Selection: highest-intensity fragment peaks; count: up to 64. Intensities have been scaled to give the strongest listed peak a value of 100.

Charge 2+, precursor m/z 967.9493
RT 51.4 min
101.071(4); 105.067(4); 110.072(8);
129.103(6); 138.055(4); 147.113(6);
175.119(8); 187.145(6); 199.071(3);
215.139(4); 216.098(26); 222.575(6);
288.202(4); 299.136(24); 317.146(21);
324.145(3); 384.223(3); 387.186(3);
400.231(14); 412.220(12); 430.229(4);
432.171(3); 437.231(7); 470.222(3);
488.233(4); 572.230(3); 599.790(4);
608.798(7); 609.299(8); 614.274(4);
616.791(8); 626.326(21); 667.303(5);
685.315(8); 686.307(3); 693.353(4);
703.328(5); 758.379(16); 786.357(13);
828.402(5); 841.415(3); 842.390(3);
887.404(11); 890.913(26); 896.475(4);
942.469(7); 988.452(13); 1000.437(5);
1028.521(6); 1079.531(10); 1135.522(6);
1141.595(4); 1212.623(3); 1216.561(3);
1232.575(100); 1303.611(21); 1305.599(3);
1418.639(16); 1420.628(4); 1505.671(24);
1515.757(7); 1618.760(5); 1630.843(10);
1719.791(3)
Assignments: {"101.071": "immonium Q", "175.119": "y1", "187.145": "TL-CO internal", "199.071": "b2-NH3", "215.139": "TL internal", "216.098": "b2", "299.136": "b3-H2O", "317.146": "b3", "387.186": "LSDA internal", "400.231": "y4", "412.220": "b4-H2O", "430.229": "b4", "609.299": "y6-NH3", "614.274": "b6-H2O", "616.791": "y11²⁺", "626.326": "y6", "685.315": "b7-H2O", "686.307": "b7-NH3", "703.328": "b7", "786.357": "y7", "887.404": "y8", "988.452": "y9", "1135.522": "y10", "1232.575": "y11", "1303.611": "y12", "1418.639": "y13", "1505.671": "y14", "1618.760": "y15", "1719.791": "y16"}
Top hit: SQTLSDAPFTTC[Carbamidomethyl]PEGPAR (prob. 99%)
PTMs: carbamidomethylation on C12
Error: +0.0 ppm
Cleavages seen: 13 of 17
From protein: Tensin-4 (TNS4, Q8IZW8)
Stretches of unproven order: S1-Q2, P13-E14, G15-A17

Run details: The specimen is from Homo sapiens. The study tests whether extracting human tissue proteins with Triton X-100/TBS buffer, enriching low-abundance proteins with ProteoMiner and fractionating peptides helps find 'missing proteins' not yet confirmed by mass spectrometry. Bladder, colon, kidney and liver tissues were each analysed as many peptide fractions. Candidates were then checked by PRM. Conditions of this sample: material: bladder tissue; method: LC-MS/MS, Q Exactive HF. Dissociation method: HCD.